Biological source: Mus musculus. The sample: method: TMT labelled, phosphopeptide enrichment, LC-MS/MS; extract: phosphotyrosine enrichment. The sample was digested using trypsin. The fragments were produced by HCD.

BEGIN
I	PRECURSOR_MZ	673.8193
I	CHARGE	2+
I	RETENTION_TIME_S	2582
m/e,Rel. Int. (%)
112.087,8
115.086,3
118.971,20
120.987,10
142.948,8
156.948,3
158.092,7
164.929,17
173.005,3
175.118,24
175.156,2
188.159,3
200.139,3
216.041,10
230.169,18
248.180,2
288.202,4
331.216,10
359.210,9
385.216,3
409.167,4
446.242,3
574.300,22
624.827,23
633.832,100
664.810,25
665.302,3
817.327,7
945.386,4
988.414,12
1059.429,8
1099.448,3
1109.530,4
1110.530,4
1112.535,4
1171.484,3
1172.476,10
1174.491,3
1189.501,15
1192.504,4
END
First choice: (tmt)-ESQY(ph)QNLR
Match confidence: 99%
Competing matches: none found
Elemental formula: C51[13C]4H89N15[15N]O21P
Precursor error: +0.8 ppm
Intensity explained: 47%
Source protein: IQ motif and SEC7 domain-containing protein 2 (Iqsec2, Q5DU25)
Position in protein: 86-93
Taxon: Mus musculus
Stretches of unproven order: none
Fragment annotation:
* 175.118 = y1
* 288.202 = y2
* 988.414 = y7
* 359.210 = b1
* 446.242 = b2
* 574.300 = b3
* 817.327 = b4
* 945.386 = b5
* 1059.429 = b6
* 158.092 = y1-17
* 385.216 = y3-17
* 331.216 = a1
* 624.827 = prec-98^2+
* 664.810 = prec-18^2+
* 665.302 = prec-17^2+
* 112.087 = Imm-R-17
* 216.041 = Imm-Y(ph)
* 230.169 = cleaved tag